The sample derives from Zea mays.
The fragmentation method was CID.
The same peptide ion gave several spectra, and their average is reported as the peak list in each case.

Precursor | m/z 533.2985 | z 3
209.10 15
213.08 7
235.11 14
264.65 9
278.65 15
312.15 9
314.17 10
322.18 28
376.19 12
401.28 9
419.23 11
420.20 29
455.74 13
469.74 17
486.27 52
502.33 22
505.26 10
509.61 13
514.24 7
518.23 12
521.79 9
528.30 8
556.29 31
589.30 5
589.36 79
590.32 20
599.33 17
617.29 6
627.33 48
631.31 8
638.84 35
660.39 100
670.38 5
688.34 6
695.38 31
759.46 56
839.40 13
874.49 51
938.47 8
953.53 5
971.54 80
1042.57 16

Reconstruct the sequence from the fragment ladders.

For the precursor at m/z 533.2985 in charge state 3+, the neutral mass is 1596.874 Da.

In the y series, reading runs from the C-terminus and begins at water plus a proton (19.018):
y? 401.28: +382.26 = unidentified residues
y? 502.33: +101.05 = T
y? 589.36: +87.03 = S
y? 660.39: +71.03 = A
y? 759.46: +99.07 = V
y? 874.49: +115.03 = D
y? 971.54: +97.05 = P
y? 1042.57: +71.03 = A
Spacing between the final y ion and MH+: 555.31 = unidentified residues

Series: b; read from: N-terminus; start: a proton (1.007):
b2 209.10: +208.09 = tentatively A + H, order unknown
b3 322.18: +113.08 = L/I
b4 419.23: +97.05 = P
b5 556.29: +137.06 = H
b6 627.33: +71.04 = A
b8 839.40: +212.07 = tentatively D + P, order unknown
b9 938.47: +99.07 = V

So far the sequence reads [208.09 Da]LPHAPDVAST[382.26 Da], with masses in place of the unread parts. I and L are not distinguished.

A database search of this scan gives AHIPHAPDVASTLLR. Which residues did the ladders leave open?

208.09: AH, 208.096 by calculation
382.26: LLR, 382.269 by calculation
Calculated mass 1596.874 Da; observed 1596.874 Da.

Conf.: 99%
Annotation: {"209.10": "b2+", "213.08": "PD internal", "235.11": "PH internal", "278.65": "b5++", "312.15": "PDV internal", "314.17": "b6++", "322.18": "b3+", "401.28": "y3+", "419.23": "b4+", "420.20": "b8++", "469.74": "b9++", "486.27": "y9++", "502.33": "y4+", "505.26": "b10++", "509.61": "y14+++", "518.23": "PHAPD internal", "521.79": "y10++", "528.30": "a5+", "556.29": "b5+", "589.36": "y5+", "590.32": "y11++", "599.33": "a6+", "617.29": "PHAPDV internal", "627.33": "b6+", "638.84": "y12++", "660.39": "y6+", "695.38": "y13++", "759.46": "y7+", "839.40": "b8+", "874.49": "y8+", "938.47": "b9+", "953.53": "y9-H2O+", "971.54": "y9+", "1042.57": "y10+"}